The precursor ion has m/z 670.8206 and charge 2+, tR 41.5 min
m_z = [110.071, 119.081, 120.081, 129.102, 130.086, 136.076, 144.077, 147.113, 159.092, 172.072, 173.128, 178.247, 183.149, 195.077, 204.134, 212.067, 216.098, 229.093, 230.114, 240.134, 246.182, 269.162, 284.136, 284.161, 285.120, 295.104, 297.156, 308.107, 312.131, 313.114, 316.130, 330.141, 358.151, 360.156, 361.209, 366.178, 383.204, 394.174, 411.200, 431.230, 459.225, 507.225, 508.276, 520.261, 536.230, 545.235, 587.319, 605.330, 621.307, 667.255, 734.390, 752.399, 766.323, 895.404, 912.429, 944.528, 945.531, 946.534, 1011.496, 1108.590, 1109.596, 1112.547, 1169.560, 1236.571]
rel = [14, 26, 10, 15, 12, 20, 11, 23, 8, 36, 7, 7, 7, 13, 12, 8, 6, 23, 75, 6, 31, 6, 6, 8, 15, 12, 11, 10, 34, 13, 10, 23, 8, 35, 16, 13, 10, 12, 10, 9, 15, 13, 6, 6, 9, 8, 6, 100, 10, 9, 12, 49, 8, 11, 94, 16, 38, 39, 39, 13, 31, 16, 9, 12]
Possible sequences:
#1 NGGTVC[Carbamidomethyl]FPFDVK (99%)
Modifications: carbamidomethylation on C6 | Calculated mass: 1339.6231 Da | Precursor error: +2.7 ppm | Share of listed intensity explained: 57% | Order not shown by the fragments: N1-G2
Fragment ions: {"y1": 147.113, "y2": 246.182, "y3": 361.209, "y4": 508.276, "y5": 605.330, "y6": 752.399, "y7": 912.429, "y8": 1011.496, "y9": 1112.547, "y10": 1169.560, "b2": 172.072, "b3": 229.093, "b4": 330.141, "y1-18": 129.102, "y1-17": 130.086, "y5-18": 587.319, "y6-18": 734.390, "y7-17": 895.404, "b3-17": 212.067, "b4-18": 312.131, "b4-17": 313.114, "b5-18": 411.200, "a2": 144.077, "internal GGT": 216.098, "internal C[Carbamidomethyl]F": 308.107, "internal PFD": 360.156, "internal PFDV": 459.225, "internal FPFD": 507.225, "immonium F": 120.081}

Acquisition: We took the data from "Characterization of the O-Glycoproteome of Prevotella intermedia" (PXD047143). Sampled organism(s): Prevotella intermedia ATCC 25611 = DSM 20706. Conditions of this sample: strain: ATCC 25611. Protein digestion was performed with trypsin. Note that the instrument was Orbitrap Fusion Lumos.